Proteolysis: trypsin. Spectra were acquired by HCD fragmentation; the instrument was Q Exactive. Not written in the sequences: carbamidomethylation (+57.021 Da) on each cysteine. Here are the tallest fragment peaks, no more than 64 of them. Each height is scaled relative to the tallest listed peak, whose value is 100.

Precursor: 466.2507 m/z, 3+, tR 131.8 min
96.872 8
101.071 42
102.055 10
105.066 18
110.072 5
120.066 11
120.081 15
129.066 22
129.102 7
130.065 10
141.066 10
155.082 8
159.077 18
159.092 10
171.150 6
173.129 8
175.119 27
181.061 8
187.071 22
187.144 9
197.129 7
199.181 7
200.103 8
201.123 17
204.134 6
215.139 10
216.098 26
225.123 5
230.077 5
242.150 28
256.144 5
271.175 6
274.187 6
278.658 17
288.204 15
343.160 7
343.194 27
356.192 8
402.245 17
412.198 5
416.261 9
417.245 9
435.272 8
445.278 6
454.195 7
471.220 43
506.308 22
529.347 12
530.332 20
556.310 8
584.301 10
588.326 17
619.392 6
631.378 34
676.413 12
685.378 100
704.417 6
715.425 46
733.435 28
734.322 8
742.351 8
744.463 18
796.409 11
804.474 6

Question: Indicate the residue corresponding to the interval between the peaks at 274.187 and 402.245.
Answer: Delta = 128.058; match: glutamine (Q) (residue mass 128.059).

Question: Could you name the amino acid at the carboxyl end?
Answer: Residue: arginine (R).

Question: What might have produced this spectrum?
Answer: LQNDIQPWQVR (prob. 99%)

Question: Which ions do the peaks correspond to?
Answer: 175.12 [y1] | 274.19 [y2] | 402.25 [y3] | 588.33 [y4] | 685.38 [y5] | 343.19 [y5²⁺] | 242.15 [b2] | 356.19 [b3] | 471.22 [b4] | 584.30 [b5] | 796.41 [y6-NH3] | 225.12 [b2-NH3] | 454.20 [b4-NH3] | 556.31 [a5] | 343.16 [int. NDI] | 412.20 [int. QPW] | 101.07 [Q immonium] | 159.09 [W immonium]
Probable co-eluting peptide: AGAGGLAFIR, 2+, precursor 466.77. Ions: 129.07 [b2] | 200.10 [b3] | 288.20 [y2] | 435.27 [y3] | 506.31 [y4] | 619.39 [y5] | 676.41 [y6] | 733.44 [y7] | 804.47 [y8]